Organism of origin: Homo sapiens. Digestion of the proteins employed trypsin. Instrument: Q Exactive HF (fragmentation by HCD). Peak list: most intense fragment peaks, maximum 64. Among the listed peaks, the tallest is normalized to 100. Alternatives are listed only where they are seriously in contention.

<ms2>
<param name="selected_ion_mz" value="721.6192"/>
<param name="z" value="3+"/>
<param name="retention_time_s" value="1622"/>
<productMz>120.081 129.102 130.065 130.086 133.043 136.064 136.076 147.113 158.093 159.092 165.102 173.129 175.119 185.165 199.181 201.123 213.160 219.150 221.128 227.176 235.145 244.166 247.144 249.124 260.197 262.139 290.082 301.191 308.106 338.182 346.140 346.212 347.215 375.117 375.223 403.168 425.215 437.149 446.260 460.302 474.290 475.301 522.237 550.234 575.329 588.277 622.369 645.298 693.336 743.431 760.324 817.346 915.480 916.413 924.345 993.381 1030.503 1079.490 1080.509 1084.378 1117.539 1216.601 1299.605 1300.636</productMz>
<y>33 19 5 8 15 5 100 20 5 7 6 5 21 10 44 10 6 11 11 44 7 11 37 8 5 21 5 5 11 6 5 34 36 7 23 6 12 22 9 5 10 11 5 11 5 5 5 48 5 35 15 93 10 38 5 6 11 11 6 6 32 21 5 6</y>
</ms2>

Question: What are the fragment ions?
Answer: 120.081 is F immonium; 133.043 is C(cam) immonium; 136.076 is Y immonium; 158.093 is y(1)-NH3; 175.119 is y(1); 290.082 is int. C(cam)E; 308.106 is b(2); 338.182 is y(2); 375.117 is int. GSDD; 403.168 is int. C(cam)EI; 425.215 is y(3); 437.149 is b(3); 522.237 is a(4); 550.234 is b(4); 588.277 is y(4); 645.298 is y(5); 760.324 is y(6); 817.346 is y(7); 916.413 is y(8); 924.345 is b(8); 1079.490 is y(9); 1084.378 is b(9)

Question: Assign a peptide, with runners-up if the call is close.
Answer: FC(cam)EIGSDDC(cam)YVGDGYSYR, very high, 99%